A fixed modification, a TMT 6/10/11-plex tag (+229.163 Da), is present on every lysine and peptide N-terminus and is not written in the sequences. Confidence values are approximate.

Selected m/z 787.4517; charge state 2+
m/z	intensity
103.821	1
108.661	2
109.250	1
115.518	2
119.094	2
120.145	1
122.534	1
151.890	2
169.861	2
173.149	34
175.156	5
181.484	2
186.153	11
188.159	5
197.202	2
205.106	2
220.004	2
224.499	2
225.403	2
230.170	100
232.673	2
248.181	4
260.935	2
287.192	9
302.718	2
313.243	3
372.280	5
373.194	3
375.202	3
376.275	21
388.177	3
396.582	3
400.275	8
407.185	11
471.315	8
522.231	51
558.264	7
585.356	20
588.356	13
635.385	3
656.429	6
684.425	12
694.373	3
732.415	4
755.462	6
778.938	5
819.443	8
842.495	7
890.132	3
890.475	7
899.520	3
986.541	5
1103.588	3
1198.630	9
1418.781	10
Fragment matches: 230.170 -> whole tag; 376.275 -> y(1); 585.356 -> b(4); 588.356 -> y(3); 684.425 -> b(5); 287.192 -> b(1); 1198.630 -> b(11); 471.315 -> b(3); 400.275 -> b(2); 819.443 -> y(6); 890.475 -> y(7); 842.495 -> b(7); 656.429 -> a(5); 755.462 -> b(6); 778.938 -> parent-NH3++; 372.280 -> a(2); 986.541 -> b(9); 732.415 -> y(5); 1103.588 -> y(9); 899.520 -> b(8)
Putative IDs:
- GLANVASGSPDK (almost certain, 99%)
Modifications: only the fixed ones; Elemental formula: C62[13C]8H118N16[15N]2O22; Monoisotopic mass: 1572.8877 Da; Matched intensity: 57%; Backbone bonds with an ion: 10 of 11; Observed mass: 1572.889 Da

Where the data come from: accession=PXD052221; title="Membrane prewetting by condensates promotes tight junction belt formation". The analysed material came from Canis lupus familiaris. The enzyme used for digestion was trypsin. The measurements were made on Orbitrap Fusion Lumos.